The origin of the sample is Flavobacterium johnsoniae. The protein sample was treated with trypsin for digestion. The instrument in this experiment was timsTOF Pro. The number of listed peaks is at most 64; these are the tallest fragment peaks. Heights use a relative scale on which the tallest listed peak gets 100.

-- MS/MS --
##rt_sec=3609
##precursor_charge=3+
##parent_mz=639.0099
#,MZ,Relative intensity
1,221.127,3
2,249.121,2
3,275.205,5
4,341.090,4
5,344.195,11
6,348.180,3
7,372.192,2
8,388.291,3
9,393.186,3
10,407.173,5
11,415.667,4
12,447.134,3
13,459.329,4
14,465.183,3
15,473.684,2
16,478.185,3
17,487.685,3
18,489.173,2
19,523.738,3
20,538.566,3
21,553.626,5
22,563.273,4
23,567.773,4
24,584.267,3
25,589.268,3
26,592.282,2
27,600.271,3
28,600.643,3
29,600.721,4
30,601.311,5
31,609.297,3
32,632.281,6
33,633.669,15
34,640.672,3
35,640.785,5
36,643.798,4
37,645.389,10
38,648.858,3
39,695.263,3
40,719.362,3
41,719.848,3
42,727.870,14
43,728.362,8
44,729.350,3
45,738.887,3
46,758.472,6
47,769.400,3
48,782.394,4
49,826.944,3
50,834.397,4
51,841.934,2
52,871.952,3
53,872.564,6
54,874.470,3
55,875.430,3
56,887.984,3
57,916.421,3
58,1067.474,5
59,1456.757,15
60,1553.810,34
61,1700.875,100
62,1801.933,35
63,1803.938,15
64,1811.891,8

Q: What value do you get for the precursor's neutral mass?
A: Multiplying (m/z − 1.00728) by 3 gives a neutral mass of 1914.008 Da.

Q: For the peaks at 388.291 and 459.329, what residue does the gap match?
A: Between the peaks lies a gap of 71.038, matching alanine (A), for which the residue mass is 71.037.

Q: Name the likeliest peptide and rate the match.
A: ITFVC(+57.02)NDGHLIADAIKK, almost certain

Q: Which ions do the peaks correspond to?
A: y2 275.205, y3 388.291, y4 459.329, y6 645.389, y7 758.472, y13++ 727.870, y14 1553.810, y15 1700.875, y16 1801.933, y16+++ 601.311, y13-NH3++ 719.362, y15-H2O++ 841.934, b3-H2O 344.195, b13-H2O++ 719.848, TF-CO internal 221.127, TF internal 249.121, FVC(+57.02) internal 407.173, VC(+57.02)ND internal 489.173